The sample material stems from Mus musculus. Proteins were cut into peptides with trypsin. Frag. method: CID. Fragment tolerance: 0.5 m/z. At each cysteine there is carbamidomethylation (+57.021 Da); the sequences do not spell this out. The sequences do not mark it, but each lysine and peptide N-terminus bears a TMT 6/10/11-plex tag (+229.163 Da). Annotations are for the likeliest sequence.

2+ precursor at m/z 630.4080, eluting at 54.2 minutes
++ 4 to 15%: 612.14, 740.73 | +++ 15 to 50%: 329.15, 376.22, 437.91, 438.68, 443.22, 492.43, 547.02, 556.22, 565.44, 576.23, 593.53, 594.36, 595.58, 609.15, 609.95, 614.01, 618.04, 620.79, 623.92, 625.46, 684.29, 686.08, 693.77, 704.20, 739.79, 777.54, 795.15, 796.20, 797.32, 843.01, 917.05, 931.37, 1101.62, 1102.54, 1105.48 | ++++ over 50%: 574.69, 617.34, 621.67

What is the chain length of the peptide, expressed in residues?
It contains 7 residues.

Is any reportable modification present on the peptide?
No, none to report.

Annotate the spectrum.
y1 +K at 376.22, y3 +SL at 576.23, y4 +Q at 704.20, y6 +NL at 931.37, b1 +V at 329.15, b2 +N at 443.22, b3 +L at 556.22, b4 +Q at 684.29, precursor-H2O++ at 621.67

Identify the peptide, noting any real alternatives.
VNLQSLK [highly likely]